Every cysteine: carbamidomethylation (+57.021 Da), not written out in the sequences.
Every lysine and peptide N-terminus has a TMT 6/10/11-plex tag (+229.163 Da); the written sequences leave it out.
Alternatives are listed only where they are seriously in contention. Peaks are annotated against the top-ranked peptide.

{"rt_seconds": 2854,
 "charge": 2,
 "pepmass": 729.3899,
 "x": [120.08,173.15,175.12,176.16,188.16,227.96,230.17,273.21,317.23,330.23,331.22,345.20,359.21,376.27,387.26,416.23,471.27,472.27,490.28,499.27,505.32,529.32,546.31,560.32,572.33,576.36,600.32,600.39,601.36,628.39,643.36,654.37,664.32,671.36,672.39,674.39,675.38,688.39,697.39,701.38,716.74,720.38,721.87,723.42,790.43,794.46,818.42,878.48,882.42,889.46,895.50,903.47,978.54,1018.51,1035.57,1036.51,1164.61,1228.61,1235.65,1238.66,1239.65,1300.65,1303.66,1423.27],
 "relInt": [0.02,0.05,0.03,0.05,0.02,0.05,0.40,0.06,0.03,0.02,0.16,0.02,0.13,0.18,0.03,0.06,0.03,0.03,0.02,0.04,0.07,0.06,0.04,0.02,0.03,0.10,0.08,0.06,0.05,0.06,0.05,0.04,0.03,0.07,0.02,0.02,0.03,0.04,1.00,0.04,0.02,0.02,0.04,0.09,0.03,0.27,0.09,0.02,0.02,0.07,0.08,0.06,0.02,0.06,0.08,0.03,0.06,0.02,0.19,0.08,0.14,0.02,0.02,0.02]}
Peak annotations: 697.39 is precursor-CH4SO^2; 230.17 is intact tag; 794.46 is y5; 376.27 is y1; 331.22 is a1; 359.21 is b1; 576.36 is y3; 818.42 is b6-CH4SO; 723.42 is y4; 600.32 is b4-CH4SO; 895.50 is y6; 1035.57 is y8-CH4SO; 505.32 is y2; 671.36 is b5-CH4SO; 889.46 is b7-CH4SO; 1018.51 is b8-CH4SO; 416.23 is b2; 499.27 is b3-CH4SO; 664.32 is b4; 882.42 is b6; 978.54 is y7-CH4SO; 120.08 is imm(F); 878.48 is y6-NH3; 720.38 is precursor-H2O^2
Plausible peptides:
  EGM(ox)TAFAEK (99%)
PTMs: oxidation on M3
Error: +1.0 ppm
Explained intensity: 64%
Backbone bonds with an ion: 8 of 8
Protein match: Probable enoyl-CoA hydratase, mitochondrial (Echs1, Q7JR58)
Measured neutral mass: 1456.765 Da
Residues the ladder does not order: none

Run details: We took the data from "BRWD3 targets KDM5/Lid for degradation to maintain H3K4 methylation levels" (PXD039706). Sample from Drosophila melanogaster. 18-24 h embryos lysed in NP40 buffer; anti-HA magnetic bead IP; methanol/chloroform precipitation, trypsin digestion, TMT10plex labelling, pooled; MudPIT (C18/SCX) nanoLC-MS/MS with data-dependent HCD on Orbitrap. Conditions of this sample: material: embryos; time: 18-24 h after egg laying; extract: anti-HA immunoprecipitation; mixed conditions: BRWD3-HA IP and Oregon-R control IP, 3 replicates each. Cleaved with trypsin. Measured on Orbitrap Fusion (HCD).